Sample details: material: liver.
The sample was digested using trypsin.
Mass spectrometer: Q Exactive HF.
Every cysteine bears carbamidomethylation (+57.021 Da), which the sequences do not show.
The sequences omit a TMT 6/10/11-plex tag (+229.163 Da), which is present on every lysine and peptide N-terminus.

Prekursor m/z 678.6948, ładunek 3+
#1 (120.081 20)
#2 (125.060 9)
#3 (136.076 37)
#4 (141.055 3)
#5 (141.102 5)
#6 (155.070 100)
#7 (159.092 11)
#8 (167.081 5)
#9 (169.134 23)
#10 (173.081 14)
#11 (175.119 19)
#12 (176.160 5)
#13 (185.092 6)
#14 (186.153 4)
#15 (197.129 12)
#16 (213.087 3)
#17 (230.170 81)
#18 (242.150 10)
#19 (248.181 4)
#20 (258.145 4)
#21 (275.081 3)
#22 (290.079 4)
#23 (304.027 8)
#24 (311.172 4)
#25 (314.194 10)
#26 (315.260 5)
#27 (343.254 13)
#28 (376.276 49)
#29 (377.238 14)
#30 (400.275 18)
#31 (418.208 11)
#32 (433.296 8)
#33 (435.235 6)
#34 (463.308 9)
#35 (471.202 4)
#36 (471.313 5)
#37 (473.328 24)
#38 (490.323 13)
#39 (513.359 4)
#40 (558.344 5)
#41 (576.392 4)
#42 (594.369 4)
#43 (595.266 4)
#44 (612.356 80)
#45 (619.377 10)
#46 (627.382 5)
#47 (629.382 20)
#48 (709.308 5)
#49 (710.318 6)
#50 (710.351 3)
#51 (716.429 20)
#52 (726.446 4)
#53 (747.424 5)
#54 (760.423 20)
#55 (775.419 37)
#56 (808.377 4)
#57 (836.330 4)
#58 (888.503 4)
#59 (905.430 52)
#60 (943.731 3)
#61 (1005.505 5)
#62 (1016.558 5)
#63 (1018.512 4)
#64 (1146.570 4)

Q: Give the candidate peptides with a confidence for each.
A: LGPN(+0.98)YLQIPVNCPYR [0.98]

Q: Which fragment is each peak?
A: Y immonium (136.08), y1 (175.12), whole tag (230.17), internal PVN (311.17), a1 (315.26), b1 (343.25), b2 (400.28), y3-NH3 (418.21), y3 (435.24), internal PVNC (471.20), y4 (595.27), b4 (612.36), y5 (709.31), a5 (747.42), b5 (775.42), y6 (808.38), b6 (888.50), y7 (905.43), b7 (1016.56), y8 (1018.51), y9 (1146.57)

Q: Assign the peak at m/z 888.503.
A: m/z 888.503 represents b6, namely the first 6 residues (LGPNYL), charge 1+.

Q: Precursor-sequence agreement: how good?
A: By calculation the m/z is 678.6942, which means an error of +0.9 ppm.